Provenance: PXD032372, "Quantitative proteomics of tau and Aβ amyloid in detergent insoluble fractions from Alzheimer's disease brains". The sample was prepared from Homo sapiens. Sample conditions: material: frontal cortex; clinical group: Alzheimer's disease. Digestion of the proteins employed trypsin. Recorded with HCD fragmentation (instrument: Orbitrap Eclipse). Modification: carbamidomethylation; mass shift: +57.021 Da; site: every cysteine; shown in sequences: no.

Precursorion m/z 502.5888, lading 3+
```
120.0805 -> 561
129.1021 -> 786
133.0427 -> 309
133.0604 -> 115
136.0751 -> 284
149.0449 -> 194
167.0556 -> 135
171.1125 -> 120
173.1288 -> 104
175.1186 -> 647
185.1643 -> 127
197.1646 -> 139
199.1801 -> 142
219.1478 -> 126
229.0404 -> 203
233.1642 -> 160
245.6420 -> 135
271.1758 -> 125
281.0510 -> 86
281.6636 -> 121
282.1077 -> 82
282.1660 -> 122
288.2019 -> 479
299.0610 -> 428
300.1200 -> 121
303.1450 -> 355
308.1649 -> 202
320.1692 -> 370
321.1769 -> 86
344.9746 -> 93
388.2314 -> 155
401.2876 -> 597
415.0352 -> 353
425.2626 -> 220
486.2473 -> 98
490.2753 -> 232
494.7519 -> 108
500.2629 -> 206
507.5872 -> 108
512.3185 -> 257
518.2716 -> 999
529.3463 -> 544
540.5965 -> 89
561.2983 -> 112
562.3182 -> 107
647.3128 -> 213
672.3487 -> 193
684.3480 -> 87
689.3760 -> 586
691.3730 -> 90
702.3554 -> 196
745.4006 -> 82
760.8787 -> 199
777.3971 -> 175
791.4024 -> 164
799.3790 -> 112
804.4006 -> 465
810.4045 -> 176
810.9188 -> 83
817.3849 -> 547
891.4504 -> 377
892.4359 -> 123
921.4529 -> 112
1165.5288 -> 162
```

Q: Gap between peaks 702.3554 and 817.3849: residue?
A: Spacing 115.0295 -> aspartate (D), residue mass 115.0269.

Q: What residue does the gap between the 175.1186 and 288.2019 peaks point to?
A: The gap equals 113.0833 and corresponds to leucine or isoleucine (L/I), which has a residue mass of 113.0841.

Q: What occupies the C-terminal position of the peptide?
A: Arginine, symbol R.

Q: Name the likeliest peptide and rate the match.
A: YRPTPSDCQLLR
Match confidence: 0.99

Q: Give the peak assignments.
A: imm(C(cam)) = 133.0427, imm(Y) = 136.0751, y1 = 175.1186, y2-NH3 = 271.1758, int PSD-H2O = 282.1077, y2 = 288.2019, int PSD = 300.1200, b2-NH3 = 303.1450, b5(2+) = 308.1649, b2 = 320.1692, y3 = 401.2876, a4 = 490.2753, y8(2+) = 494.7519, b4-H2O = 500.2629, y4-NH3 = 512.3185, b4 = 518.2716, y4 = 529.3463, y5-NH3 = 672.3487, b6-H2O = 684.3480, y5 = 689.3760, b6 = 702.3554, b7-H2O = 799.3790, y6 = 804.4006, b7 = 817.3849

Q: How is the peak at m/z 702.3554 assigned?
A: The m/z 702.3554 peak is b6, meaning the first 6 residues (YRPTPS), charge 1+.